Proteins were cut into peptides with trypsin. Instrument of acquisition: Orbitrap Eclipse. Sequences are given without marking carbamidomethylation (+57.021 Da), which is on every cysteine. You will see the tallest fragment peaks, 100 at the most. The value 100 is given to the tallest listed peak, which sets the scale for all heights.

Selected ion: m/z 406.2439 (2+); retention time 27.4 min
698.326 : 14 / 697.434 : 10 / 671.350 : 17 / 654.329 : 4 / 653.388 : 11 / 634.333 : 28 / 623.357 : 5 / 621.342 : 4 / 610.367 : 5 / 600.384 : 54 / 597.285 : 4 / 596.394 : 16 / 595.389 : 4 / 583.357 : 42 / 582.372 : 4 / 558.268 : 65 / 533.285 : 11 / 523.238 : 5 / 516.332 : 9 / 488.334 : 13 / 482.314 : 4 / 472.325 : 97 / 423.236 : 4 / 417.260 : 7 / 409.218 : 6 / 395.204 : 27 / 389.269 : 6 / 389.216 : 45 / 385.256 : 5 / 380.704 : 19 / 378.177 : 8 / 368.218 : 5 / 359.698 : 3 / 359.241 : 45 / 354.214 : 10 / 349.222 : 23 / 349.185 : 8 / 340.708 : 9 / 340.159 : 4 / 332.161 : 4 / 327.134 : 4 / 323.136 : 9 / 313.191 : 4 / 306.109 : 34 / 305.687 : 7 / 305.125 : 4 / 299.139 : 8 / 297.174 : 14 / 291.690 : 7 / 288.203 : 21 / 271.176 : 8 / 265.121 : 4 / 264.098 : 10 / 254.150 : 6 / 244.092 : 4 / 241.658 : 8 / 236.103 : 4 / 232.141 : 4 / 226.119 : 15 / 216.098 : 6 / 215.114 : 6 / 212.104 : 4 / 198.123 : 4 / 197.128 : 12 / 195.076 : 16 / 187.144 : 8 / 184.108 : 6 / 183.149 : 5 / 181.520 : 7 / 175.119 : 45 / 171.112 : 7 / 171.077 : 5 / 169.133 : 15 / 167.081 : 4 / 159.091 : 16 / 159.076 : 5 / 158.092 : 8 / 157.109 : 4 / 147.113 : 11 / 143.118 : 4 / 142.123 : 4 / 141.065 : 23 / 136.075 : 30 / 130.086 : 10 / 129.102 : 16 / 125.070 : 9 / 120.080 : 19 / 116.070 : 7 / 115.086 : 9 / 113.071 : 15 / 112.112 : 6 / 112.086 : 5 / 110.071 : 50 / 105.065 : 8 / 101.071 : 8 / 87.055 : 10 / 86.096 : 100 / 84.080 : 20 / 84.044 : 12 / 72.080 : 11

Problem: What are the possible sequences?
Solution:
- NPQLALR [very high, 99%]

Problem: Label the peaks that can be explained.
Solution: immonium Q-17 (84.044), immonium L/I (86.096), a1 (87.055), immonium Q (101.071), immonium R-17 (112.086), y1-18 (157.109), y1-17 (158.092), y1 (175.119), a2 (184.108), b2-17 (195.076), b2 (212.104), y2-17 (271.176), y2 (288.203), b3-17 (323.136), b3 (340.159), y6-17(2+) (340.708), y6(2+) (349.222), y3 (359.241), y4 (472.325), y5-17 (583.357), y5 (600.384), y6 (697.434)

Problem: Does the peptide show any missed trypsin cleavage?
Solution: No.

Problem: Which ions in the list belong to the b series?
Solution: b2 and b3.

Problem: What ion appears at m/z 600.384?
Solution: The peak at m/z 600.384 comes from y5, that is, the last 5 residues (QLALR), charge 1+.